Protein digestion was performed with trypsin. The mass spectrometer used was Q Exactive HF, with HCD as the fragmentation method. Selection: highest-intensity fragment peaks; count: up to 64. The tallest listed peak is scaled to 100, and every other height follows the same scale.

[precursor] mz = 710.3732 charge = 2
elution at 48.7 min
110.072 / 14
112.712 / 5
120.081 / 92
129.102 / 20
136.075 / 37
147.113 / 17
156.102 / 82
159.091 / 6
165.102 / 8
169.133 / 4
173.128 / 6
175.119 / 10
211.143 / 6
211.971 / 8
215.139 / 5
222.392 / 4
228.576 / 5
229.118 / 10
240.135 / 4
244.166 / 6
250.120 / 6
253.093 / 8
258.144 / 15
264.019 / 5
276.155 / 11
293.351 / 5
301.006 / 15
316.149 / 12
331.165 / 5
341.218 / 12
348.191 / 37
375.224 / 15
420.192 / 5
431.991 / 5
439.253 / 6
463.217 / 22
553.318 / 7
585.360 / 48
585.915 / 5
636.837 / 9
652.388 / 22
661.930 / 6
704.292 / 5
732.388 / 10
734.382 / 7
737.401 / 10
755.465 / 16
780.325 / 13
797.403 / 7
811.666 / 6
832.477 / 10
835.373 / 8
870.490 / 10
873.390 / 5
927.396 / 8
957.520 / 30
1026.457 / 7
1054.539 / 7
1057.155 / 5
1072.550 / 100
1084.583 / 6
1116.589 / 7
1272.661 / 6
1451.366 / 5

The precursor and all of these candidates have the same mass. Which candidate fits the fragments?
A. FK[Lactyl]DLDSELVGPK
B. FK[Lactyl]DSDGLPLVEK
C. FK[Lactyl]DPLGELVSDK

Option B. b and y ions with a match: 8 for A, 13 for B and 7 for C.

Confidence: 0.90
Peaks accounted for: 1072.550 [y10] | 120.081 [immonium F] | 585.360 [y5] | 348.191 [b2] | 957.520 [y9] | 463.217 [b3] | 129.102 [y1-H2O] | 147.113 [y1] | 755.465 [y7] | 375.224 [y3] | 258.144 [y2-H2O] | 316.149 [internal K[Lactyl]D] | 276.155 [y2] | 870.490 [y8] | 229.118 [internal VE] | 636.837 [y11^2] | 835.373 [b7] | 1054.539 [y10-H2O] | 211.143 [internal LP] | 439.253 [internal PLVE] | 1272.661 [y11] | 331.165 [b2-NH3] | 704.292 [b6-H2O]